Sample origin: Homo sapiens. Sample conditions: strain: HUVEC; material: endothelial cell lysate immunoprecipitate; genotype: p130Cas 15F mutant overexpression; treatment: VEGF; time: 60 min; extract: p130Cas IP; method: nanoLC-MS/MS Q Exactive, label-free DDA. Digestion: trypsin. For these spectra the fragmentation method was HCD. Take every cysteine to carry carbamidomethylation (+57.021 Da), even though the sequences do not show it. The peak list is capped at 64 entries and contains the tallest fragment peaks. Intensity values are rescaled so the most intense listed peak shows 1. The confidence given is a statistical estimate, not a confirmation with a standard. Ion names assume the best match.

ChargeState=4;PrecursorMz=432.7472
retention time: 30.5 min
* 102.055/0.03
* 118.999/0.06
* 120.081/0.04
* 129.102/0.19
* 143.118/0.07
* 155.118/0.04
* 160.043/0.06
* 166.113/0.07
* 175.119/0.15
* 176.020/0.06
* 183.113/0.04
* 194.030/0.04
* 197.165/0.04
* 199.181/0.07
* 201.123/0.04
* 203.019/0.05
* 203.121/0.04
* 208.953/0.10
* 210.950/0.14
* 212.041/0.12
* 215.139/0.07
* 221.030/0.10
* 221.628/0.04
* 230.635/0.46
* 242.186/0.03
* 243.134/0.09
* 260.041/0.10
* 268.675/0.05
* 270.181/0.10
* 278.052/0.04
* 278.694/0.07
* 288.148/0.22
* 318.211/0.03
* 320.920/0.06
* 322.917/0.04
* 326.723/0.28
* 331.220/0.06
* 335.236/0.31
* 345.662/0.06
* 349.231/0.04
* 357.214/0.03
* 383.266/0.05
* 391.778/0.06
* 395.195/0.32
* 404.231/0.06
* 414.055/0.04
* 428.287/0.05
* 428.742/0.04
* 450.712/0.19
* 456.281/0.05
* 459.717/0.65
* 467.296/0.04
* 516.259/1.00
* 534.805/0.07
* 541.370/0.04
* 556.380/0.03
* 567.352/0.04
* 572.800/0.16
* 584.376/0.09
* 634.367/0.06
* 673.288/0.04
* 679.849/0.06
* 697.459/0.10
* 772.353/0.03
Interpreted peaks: 516.259 (y8++) | 459.717 (y7++) | 230.635 (y3++) | 395.195 (y6++) | 288.148 (y4++) | 450.712 (y7-H2O++) | 572.800 (y9++) | 175.119 (y1+) | 697.459 (b6+) | 584.376 (b5+) | 243.134 (internal LQ[+0.9840]) | 166.113 (y2++) | 215.139 (internal LQ[+0.9840]-CO) | 679.849 (y11++) | 331.220 (y2+) | 345.662 (y5++) | 456.281 (internal LKDV) | 567.352 (b5-NH3+) | 349.231 (b6++) | 221.628 (y3-H2O++) | 673.288 (y5-NH3+) | 467.296 (b4-H2O+) | 102.055 (imm(E)) | 772.353 (y6-NH3+) | 357.214 (internal LKD) | 242.186 (b2+) | 556.380 (a5+)
What it could be: {"KLKDVLLQ[+0.9840]VDDERR": 0.99}
Chemical formula: C74H130N22O25 | Calculated mass: 1726.9577 Da | Precursor mass error: +1.1 ppm | Explained intensity: 59% | Protein match: Myosin-9 (MYH9, P35579) | Residues: 1843-1856 | Protein's organism: Homo sapiens | Precursor neutral mass: 1726.960 Da | Order taken from the database: K1-L2, D4-V5